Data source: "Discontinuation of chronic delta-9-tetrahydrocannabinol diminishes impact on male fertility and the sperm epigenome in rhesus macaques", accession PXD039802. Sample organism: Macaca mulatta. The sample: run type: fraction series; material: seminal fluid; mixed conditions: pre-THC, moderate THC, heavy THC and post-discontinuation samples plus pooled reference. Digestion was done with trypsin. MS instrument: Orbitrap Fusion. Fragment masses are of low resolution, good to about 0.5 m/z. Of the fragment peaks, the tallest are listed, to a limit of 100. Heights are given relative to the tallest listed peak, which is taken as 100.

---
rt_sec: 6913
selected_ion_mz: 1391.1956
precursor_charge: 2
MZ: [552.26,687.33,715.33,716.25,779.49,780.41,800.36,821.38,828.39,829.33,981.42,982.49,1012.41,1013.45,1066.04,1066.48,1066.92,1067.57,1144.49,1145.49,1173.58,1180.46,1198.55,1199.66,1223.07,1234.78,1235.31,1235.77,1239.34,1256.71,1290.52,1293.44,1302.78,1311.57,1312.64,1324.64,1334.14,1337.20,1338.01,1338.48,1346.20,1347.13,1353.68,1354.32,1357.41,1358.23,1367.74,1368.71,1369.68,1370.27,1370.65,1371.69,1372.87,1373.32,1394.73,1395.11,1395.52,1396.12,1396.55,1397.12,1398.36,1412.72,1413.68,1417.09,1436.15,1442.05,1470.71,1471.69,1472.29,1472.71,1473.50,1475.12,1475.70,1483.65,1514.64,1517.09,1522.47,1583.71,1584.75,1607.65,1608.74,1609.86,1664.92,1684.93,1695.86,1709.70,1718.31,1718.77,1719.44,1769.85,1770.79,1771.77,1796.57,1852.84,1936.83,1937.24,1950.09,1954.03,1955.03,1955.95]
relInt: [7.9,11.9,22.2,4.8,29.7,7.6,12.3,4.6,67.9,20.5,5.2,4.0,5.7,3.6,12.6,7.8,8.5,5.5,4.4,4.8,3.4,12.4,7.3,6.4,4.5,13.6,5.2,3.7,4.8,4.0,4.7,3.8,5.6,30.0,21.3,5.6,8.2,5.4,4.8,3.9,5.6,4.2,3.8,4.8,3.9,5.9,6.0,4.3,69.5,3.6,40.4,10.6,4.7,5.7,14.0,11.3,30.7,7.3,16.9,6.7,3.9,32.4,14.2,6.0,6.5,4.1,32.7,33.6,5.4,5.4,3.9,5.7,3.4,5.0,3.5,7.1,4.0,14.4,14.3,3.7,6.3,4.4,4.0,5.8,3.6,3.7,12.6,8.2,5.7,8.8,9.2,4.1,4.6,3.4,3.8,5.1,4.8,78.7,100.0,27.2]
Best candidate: (tmtpro)-SC(cam)YLPSWLTPQYSDASFLVSR [99%]
Modified residues: a TMTpro tag on the N-terminus and carbamidomethylation on C2
Formula: C121[13C]7H190N28[15N]2O37S
Theoretical neutral mass: 2780.3804 Da
Share of listed intensity explained: 60%
Backbone bonds with an ion: 10 of 20
Protein match: Ovostatin homolog 2-like (LOC722305, F6TLI5)
Position in protein: 368-388
Protein's organism: Macaca mulatta
Residues whose order the peaks leave open: S1-C2, P5-S6, P10-Q11, S13-D14, A15-R21
Peak identities: 552.26 is b2, 687.33 is a3, 715.33 is b3, 716.25 is b3 isotope, 779.49 is y7, 780.41 is y7 isotope, 800.36 is a4, 828.39 is b4, 829.33 is b4 isotope, 981.42 is y9, 982.49 is y9 isotope, 1012.41 is b6, 1013.45 is b6 isotope, 1144.49 is y10, 1180.46 is b7-H2O, 1198.55 is b7, 1199.66 is b7 isotope, 1311.57 is b8, 1312.64 is b8 isotope, 1369.68 is y12, 1394.73 is b9-H2O, 1412.72 is b9, 1413.68 is b9 isotope, 1470.71 is y13, 1471.69 is y13 isotope, 1583.71 is y14, 1584.75 is y14 isotope, 1769.85 is y15, 1770.79 is y15 isotope, 1954.03 is y17, 1955.03 is y17 isotope